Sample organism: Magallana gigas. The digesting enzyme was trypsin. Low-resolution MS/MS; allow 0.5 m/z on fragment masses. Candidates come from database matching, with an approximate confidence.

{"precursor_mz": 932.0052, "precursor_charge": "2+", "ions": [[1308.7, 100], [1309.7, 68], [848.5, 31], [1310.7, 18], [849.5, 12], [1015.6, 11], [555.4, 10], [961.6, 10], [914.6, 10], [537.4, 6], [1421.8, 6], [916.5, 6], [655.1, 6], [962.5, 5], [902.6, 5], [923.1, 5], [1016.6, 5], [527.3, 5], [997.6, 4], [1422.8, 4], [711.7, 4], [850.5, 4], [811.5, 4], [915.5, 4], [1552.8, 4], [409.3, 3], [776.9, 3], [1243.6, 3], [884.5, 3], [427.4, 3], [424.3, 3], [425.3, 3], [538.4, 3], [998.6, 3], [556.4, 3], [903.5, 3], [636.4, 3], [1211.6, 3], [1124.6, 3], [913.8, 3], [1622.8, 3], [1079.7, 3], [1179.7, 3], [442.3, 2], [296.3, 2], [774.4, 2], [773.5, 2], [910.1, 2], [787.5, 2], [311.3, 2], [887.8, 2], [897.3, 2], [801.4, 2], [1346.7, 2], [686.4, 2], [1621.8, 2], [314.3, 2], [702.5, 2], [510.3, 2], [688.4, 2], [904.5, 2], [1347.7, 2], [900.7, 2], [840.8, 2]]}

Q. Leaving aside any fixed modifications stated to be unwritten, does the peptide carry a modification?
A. No, none.

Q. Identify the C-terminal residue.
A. R (arginine).

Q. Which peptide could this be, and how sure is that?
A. LQSLLPSYIPDYALNR 0.99

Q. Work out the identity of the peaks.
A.
m/z 1308.7: y11+
m/z 1309.7: y11+ M+1
m/z 848.5: y7+
m/z 849.5: y7+ M+1
m/z 1015.6: b9+
m/z 555.4: b5+
m/z 961.6: y8+
m/z 537.4: b5-H2O+
m/z 1421.8: y12+
m/z 962.5: y8+ M+1
m/z 902.6: b8+
m/z 923.1: precursor-H2O++
m/z 1016.6: b9+ M+1
m/z 527.3: a5+
m/z 997.6: b9-H2O+
m/z 1422.8: y12+ M+1
m/z 811.5: y14++
m/z 884.5: b8-H2O+
m/z 424.3: b4-H2O+
m/z 556.4: b5+ M+1
m/z 903.5: b8+ M+1
m/z 636.4: y5+
m/z 1211.6: y10+
m/z 1124.6: y9+
m/z 1622.8: y14+ M+1
m/z 442.3: b4+
m/z 311.3: b3-H2O+
m/z 1621.8: y14+